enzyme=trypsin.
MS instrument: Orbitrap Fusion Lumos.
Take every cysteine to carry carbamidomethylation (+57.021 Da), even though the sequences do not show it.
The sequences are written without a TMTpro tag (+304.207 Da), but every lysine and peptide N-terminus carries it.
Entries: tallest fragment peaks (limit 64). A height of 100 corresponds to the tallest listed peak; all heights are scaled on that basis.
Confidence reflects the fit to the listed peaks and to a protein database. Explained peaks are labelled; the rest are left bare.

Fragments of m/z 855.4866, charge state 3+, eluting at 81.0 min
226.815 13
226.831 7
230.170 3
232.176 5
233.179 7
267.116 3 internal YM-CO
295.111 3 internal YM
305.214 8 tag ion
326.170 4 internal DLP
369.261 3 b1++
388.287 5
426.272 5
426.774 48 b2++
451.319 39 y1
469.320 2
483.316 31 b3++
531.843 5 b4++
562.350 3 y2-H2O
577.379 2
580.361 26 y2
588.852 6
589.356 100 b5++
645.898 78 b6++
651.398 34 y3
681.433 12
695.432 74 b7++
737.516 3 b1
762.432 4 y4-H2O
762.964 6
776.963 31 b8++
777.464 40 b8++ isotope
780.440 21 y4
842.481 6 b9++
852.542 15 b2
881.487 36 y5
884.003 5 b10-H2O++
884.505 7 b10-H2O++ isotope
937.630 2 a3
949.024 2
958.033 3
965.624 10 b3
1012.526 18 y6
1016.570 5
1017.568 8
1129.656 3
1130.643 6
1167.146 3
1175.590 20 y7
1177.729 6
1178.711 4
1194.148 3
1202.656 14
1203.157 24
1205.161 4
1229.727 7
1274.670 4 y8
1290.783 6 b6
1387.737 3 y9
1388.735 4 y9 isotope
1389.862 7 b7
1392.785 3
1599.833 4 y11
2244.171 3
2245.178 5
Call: KDLPDLVYMTEAEK
Estimated confidence: 0.99
Chemical formula: C97[13C]21H193N19[15N]6O34S
Precursor error: -0.4 ppm
Bond coverage: 13 of 13
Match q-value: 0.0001
Stretches of unproven order: none